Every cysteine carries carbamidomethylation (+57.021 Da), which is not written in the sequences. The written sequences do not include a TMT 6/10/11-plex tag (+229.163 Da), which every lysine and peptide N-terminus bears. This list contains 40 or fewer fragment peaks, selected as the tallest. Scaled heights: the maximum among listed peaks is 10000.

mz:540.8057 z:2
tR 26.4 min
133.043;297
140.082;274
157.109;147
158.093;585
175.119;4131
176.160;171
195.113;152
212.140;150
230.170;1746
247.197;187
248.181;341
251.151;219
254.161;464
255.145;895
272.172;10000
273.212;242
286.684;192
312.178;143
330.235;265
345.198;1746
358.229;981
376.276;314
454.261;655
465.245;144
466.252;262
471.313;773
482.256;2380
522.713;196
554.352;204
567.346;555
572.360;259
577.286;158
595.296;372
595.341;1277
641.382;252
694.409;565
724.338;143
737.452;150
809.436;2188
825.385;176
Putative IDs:
#1 DHIVDPR, 99%
Chemical formula: C44[13C]4H78N13[15N]O14
Theoretical neutral mass: 1079.5926 Da
Mass error: +3.9 ppm
Protein match: Neurofascin (Nfasc, Q810U3)
Location: 50-56
Taxon: Mus musculus
Observed mass: 1079.597 Da
Order not fixed by the main ion series: none
Peaks accounted for:
  157.109 y1-H2O+
  158.093 y1-NH3+
  175.119 y1+
  230.170 tag ion
  251.151 int(HI)
  254.161 y2-H2O+
  255.145 y2-NH3+
  272.172 y2+
  345.198 b1+
  454.261 a2+
  465.245 int(HIVD)
  482.256 b2+
  567.346 a3+
  595.341 b3+
  694.409 b4+
  809.436 b5+

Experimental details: The sample is from Mus musculus. Conditions of this sample: material: spinal cord, Triton X-100 insoluble fraction; extract: 0.5% Triton X-100 insoluble fraction. The peptides result from digestion with trypsin. Acquisition instrument: Orbitrap Fusion Lumos.